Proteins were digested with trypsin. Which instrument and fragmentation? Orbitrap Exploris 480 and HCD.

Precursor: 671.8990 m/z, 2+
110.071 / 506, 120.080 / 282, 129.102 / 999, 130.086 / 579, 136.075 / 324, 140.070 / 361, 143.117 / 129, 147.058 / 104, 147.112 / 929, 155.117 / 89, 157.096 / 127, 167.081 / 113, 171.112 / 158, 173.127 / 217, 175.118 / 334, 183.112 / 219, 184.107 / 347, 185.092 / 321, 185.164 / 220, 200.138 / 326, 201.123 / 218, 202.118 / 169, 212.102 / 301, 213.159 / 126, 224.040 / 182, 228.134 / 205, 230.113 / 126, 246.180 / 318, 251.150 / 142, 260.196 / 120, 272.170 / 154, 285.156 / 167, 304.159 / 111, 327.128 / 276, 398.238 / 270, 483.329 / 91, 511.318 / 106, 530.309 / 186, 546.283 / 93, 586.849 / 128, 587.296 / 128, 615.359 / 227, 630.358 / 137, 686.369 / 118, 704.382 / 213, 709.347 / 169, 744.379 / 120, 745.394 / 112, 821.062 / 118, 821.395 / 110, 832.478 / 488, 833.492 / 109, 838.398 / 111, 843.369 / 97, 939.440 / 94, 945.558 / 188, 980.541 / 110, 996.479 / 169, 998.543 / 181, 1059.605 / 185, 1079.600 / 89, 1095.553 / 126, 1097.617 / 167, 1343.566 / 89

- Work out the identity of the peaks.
  y1 147.11, y2 246.18, y6 704.38, y7 832.48, y8 945.56, y9 1059.61, y9++ 530.31, y10++ 586.85, y11++ 615.36, b2 171.11, b4 398.24, b5 511.32, b9 998.54, b10 1097.62, y1-H2O 129.10, y1-NH3 130.09, y6-H2O 686.37, b9-H2O 980.54, b10-H2O 1079.60, a2 143.12, a5 483.33, int(GLN) 285.16

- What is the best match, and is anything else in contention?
  LGLNIKEETVVK 99%

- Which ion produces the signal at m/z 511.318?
  m/z 511.318 is labelled b5, which refers to the first 5 residues (LGLNI), charge 1+.